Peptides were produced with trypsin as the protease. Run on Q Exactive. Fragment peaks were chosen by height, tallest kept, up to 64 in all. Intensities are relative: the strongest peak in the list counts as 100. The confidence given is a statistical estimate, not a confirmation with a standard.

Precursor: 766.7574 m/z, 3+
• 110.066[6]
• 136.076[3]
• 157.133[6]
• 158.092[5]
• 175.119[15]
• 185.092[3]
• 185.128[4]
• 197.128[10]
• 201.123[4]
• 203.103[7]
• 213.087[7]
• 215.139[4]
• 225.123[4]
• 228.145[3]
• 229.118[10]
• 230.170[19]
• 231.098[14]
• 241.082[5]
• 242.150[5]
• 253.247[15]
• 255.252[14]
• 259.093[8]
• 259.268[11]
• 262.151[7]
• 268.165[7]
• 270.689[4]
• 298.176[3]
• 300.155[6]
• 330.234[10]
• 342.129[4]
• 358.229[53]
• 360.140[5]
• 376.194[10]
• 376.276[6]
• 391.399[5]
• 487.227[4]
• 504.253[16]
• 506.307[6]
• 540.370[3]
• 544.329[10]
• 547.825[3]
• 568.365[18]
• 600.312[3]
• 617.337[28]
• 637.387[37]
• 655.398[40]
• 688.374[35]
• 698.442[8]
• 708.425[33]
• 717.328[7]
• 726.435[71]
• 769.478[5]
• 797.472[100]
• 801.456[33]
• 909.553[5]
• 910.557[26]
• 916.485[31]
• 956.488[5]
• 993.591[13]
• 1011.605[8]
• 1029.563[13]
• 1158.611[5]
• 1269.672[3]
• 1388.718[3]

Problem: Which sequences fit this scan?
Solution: [+229.1629]-QPLSAALTEELDLALQNSR (near certain, 99%)

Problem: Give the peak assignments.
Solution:
157.13,AL-28 internal
158.09,y1-17
175.12,y1
185.13,AL internal
197.13,LT-18 internal
201.12,LS internal
203.10,TE-28 internal
213.09,TE-18 internal
215.14,LT internal
229.12,LD internal
230.17,tag ion
231.10,TE internal
241.08,EE-18 internal
242.15,LQ internal
259.09,EE internal
262.15,y2
298.18,PLS internal
300.16,DLA internal
330.23,a1
342.13,TEE-18 internal
358.23,b1
360.14,TEE internal
376.19,y3
487.23,y4-17
504.25,y4
540.37,a3
568.37,b3
600.31,y5-17
617.34,y5
637.39,b4-18
655.40,b4
688.37,y6
698.44,a5
708.43,b5-18
726.44,b5
769.48,a6
797.47,b6
801.46,y7
910.56,b7
916.49,y8
993.59,b8-18
1011.61,b8
1029.56,y9
1158.61,y10

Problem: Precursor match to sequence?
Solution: The m/z should be 766.7549 in theory, so the error is +3.2 ppm.

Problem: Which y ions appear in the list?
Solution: y1, y2, y3, y4, y5, y6, y7, y8, y9 and y10.

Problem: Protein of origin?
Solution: Glycine-rich protein (KIW84_023675, A0A9D5BC28, Pisum sativum), residues 68 to 86.